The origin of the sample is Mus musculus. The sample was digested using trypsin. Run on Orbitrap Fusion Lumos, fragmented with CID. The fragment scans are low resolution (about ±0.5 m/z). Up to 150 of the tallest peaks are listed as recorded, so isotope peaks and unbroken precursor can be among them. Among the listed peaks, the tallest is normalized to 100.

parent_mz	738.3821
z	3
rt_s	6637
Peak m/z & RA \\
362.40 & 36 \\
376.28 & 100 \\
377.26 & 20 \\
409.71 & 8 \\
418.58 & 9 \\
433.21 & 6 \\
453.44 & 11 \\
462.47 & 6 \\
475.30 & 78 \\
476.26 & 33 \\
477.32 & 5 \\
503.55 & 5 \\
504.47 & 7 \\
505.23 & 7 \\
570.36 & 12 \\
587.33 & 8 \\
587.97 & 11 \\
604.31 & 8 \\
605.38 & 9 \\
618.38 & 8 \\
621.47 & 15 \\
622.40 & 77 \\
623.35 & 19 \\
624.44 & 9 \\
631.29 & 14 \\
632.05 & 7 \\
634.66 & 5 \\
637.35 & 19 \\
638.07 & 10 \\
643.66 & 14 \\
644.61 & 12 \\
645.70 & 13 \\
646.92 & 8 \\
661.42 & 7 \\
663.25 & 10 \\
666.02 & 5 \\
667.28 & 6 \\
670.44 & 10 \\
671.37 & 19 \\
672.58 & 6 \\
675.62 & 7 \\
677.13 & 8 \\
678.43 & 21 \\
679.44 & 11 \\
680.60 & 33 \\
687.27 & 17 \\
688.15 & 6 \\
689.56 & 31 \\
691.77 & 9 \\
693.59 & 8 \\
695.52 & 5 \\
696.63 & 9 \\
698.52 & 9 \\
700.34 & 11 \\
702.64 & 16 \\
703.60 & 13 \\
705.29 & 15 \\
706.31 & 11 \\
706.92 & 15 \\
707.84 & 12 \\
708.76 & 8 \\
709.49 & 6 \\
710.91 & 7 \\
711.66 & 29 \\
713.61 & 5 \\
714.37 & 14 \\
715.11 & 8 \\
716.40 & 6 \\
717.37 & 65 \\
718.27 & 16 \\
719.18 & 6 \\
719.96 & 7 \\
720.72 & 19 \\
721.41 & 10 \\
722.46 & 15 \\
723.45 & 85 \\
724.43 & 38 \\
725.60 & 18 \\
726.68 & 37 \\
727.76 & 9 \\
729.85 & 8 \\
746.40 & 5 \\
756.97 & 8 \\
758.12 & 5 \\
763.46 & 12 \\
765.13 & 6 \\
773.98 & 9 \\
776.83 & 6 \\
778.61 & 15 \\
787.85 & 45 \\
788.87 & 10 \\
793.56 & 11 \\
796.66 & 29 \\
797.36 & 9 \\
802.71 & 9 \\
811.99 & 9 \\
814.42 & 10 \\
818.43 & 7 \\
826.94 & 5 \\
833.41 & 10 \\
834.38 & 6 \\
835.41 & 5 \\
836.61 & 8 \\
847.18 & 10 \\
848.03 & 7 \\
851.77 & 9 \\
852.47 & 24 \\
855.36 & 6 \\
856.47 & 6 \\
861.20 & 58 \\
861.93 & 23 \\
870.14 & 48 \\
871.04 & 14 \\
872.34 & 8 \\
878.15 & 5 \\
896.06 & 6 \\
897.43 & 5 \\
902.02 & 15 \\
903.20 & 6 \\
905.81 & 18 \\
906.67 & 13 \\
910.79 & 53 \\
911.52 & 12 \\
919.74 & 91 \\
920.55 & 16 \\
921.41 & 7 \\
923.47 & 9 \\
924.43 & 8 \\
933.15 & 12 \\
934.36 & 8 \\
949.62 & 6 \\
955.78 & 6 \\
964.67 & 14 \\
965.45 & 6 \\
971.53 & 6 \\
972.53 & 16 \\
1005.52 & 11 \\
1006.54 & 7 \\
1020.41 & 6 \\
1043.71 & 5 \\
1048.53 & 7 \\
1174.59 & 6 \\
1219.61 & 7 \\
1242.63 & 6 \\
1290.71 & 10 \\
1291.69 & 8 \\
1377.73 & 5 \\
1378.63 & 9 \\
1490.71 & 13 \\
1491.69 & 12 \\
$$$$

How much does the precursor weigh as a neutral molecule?
2212.124 Da, calculated as (m/z − 1.00728) × 3.

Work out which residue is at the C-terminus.
Lysine, i.e. K.

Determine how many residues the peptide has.
19 residues in total.

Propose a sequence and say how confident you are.
VSVPTHPDDVGDASLTM(+15.99)VK(+229.16) [0.99]

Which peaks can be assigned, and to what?
362.40  y_4²⁺
376.28  y_1
377.26  y_1 isotope
475.30  y_2
476.26  y_2 isotope
621.47  b_6
622.40  y_3
623.35  y_3 isotope
680.60  b_14-H2O²⁺
689.56  b_14²⁺
700.34  b_7-H2O
723.45  y_4
724.43  y_4 isotope
796.66  b_16²⁺
833.41  b_8
834.38  b_8 isotope
836.61  y_5
861.20  b_17-H2O²⁺
870.14  b_17²⁺
919.74  b_18²⁺
923.47  y_6
964.67  y_16²⁺
1219.61  b_12
1290.71  b_13
1291.69  b_13 isotope
1377.73  b_14
1490.71  b_15
1491.69  b_15 isotope

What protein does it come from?
Versican core protein (Vcan, Q62059), residues 101 to 119.

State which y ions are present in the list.
y1, y2, y3, y4, y5, y6 and y16.

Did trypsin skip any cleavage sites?
None present.

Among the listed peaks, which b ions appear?
b6, b8, b12, b13, b14, b15, b16, b17 and b18.